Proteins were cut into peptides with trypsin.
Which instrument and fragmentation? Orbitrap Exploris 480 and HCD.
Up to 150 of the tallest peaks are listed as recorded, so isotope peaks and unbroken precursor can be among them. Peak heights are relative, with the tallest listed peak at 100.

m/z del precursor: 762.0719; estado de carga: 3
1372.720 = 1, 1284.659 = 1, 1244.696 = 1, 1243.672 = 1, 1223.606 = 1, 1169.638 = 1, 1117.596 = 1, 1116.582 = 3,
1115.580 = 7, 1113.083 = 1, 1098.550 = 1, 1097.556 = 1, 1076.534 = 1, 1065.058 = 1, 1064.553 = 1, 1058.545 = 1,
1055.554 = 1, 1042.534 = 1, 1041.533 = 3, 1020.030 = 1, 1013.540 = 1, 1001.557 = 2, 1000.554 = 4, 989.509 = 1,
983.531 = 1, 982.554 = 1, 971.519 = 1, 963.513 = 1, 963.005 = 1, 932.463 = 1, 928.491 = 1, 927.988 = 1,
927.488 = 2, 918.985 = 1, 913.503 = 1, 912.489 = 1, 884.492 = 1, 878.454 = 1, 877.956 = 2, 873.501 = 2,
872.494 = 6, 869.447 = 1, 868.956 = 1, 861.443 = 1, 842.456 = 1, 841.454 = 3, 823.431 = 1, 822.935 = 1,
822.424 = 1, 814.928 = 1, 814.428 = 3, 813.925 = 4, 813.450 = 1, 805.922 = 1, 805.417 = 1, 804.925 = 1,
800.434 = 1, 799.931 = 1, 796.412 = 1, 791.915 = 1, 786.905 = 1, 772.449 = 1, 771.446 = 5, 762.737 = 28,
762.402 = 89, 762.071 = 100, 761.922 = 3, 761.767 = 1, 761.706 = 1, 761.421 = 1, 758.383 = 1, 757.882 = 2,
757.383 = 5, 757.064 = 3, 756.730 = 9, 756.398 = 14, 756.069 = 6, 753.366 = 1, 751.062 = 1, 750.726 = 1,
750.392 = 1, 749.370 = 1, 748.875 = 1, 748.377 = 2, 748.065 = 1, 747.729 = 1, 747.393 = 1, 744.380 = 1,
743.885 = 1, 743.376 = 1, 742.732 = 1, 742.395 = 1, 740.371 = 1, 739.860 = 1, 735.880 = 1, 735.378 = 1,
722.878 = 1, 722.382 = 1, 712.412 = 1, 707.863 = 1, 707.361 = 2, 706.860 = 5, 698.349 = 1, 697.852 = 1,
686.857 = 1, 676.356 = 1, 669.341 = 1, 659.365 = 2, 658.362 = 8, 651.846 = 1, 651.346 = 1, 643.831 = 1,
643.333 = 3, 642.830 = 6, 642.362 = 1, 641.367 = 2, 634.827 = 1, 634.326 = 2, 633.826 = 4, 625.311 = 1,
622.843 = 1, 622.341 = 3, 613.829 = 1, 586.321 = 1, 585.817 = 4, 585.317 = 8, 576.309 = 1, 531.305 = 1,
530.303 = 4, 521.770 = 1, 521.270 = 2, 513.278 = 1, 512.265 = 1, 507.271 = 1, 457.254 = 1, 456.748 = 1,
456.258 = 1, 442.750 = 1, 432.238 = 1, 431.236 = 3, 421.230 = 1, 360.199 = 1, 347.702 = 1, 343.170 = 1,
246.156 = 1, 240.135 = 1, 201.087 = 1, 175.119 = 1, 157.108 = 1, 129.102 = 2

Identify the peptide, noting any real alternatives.
RGEIGKAEAEKDQTIQVANAR [very high]

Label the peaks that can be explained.
157.108 -> y1-H2O+; 175.119 -> y1+; 201.087 -> int(AE); 246.156 -> y2+; 343.170 -> b3+; 347.702 -> b7-H2O++; 360.199 -> y3+; 421.230 -> b8++; 431.236 -> y4+; 432.238 -> y4+ isotope; 456.258 -> b4+; 456.748 -> b9++; 457.254 -> b9++ isotope; 512.265 -> b10-H2O++; 513.278 -> b5+; 521.270 -> b10++; 521.770 -> b10++ isotope; 530.303 -> y5+; 531.305 -> y5+ isotope; 576.309 -> b11-H2O++; 585.317 -> b11++; 585.817 -> b11++ isotope; 586.321 -> b11++ 2nd isotope; 613.829 -> y11-NH3++; 622.341 -> y11++; 622.843 -> y11++ isotope; 633.826 -> b12-H2O++; 634.326 -> b12-H2O++ isotope; 634.827 -> b12-H2O++ 2nd isotope; 641.367 -> b6+; 642.830 -> b12++; 643.333 -> b12++ isotope; 643.831 -> b12++ 2nd isotope; 658.362 -> y6+; 659.365 -> y6+ isotope; 686.857 -> y12++; 697.852 -> b13-H2O++; 698.349 -> b13-NH3++; 706.860 -> b13++; 707.361 -> b13++ isotope; 707.863 -> b13++ 2nd isotope; 712.412 -> b7+; 722.382 -> y13++; 722.878 -> y13++ isotope; 748.377 -> b14-H2O++; 748.875 -> b14-H2O++ isotope; 756.069 -> p-H2O+++; 756.398 -> p-NH3+++; 756.730 -> p-NH3+++ isotope; 757.064 -> p-NH3+++ 2nd isotope; 757.383 -> b14++; 757.882 -> b14++ isotope; 758.383 -> b14++ 2nd isotope; 762.071 -> p+++; 762.402 -> p+++ isotope; 762.737 -> p+++ 2nd isotope; 771.446 -> y7+; 772.449 -> y7+ isotope; 786.905 -> y14++; 804.925 -> b15-H2O++; 813.925 -> b15++; 814.428 -> b15++ isotope; 814.928 -> b15++ 2nd isotope; 822.424 -> y15++; 841.454 -> b8+; 842.456 -> b8+ isotope; 868.956 -> b16-H2O++; 869.447 -> b16-NH3++; 872.494 -> y8+; 873.501 -> y8+ isotope; 877.956 -> b16++; 878.454 -> b16++ isotope; 884.492 -> a9+; 912.489 -> b9+; 927.488 -> b17++; 927.988 -> b17++ isotope; 928.491 -> b17++ 2nd isotope; 963.005 -> b18++; 963.513 -> b18++ isotope; 971.519 -> y18++; 983.531 -> y9-NH3+; 1000.554 -> y9+; 1001.557 -> y9+ isotope; 1013.540 -> a10+; 1020.030 -> b19++; 1041.533 -> b10+; 1042.534 -> b10+ isotope; 1055.554 -> b20++; 1064.553 -> y20++; 1065.058 -> y20++ isotope; 1098.550 -> y10-NH3+; 1115.580 -> y10+; 1116.582 -> y10+ isotope; 1169.638 -> b11+; 1243.672 -> y11+; 1284.659 -> b12+; 1372.720 -> y12+

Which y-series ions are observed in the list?
y1, y2, y3, y4, y5, y6, y7, y8, y9, y10, y11, y12, y13, y14, y15, y18 and y20.

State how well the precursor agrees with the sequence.
Referenced to the computed m/z of 762.0716, the error is +0.3 ppm.

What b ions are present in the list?
b3, b4, b5, b6, b7, b8, b9, b10, b11, b12, b13, b14, b15, b16, b17, b18, b19 and b20.